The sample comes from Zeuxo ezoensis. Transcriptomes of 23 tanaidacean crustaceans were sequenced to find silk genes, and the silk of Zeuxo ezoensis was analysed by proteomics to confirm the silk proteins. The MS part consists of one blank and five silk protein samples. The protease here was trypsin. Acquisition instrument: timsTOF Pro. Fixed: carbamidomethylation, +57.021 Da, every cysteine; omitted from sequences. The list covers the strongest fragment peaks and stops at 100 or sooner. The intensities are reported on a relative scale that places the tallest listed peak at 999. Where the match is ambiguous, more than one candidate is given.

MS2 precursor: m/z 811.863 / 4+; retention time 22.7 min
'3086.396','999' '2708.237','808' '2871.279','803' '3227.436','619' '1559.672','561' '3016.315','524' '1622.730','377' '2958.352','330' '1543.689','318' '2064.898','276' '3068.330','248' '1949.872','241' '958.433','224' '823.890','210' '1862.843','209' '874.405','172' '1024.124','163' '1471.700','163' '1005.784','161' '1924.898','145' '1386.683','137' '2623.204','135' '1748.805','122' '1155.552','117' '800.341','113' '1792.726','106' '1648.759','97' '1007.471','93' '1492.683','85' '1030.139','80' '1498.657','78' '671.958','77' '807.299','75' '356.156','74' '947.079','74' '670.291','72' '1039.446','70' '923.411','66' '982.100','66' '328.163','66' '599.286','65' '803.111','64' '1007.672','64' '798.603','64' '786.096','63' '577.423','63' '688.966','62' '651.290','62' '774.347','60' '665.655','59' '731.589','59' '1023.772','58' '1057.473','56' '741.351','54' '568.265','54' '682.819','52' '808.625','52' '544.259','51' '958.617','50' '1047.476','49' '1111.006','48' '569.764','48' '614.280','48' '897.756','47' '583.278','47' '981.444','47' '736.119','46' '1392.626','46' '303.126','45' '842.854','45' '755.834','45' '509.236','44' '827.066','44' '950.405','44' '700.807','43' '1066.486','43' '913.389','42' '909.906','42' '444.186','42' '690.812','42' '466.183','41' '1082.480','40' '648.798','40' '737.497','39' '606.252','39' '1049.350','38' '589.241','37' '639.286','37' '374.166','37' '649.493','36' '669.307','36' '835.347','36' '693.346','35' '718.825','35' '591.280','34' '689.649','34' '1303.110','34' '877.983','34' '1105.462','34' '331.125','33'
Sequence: SAAGSYSGSRTGVNSDTSSSSGSVSSSRAYAASR [high]
Modified residues: none
Calculated monoisotopic mass: 3243.4624 Da
Explained intensity: 44%
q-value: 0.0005
Protein match: Fibroin 2A (A0A8K1SRZ6)
Location: 1622-1655
Stretches of unproven order: S1-A2, S7-R10, T11-G12, S21-S33
Ion assignments: y14++ (693.346), y17++ (823.890), y18++ (874.405), y18+++ (583.278), y19+ (1862.843), y20+ (1949.872), y24+++ (774.347), y28+ (2708.237), y29+ (2871.279), y30+ (2958.352), y31+++ (1005.784), y32+ (3086.396), y32++ (1543.689), b5+ (374.166), b12+ (1082.480), b13++ (591.280), b33+++ (1024.124), y19-NH3++ (923.411), b5-H2O+ (356.156), b7-H2O+ (606.252), b14-H2O++ (639.286), b15-H2O++ (682.819), prec++ (1622.730)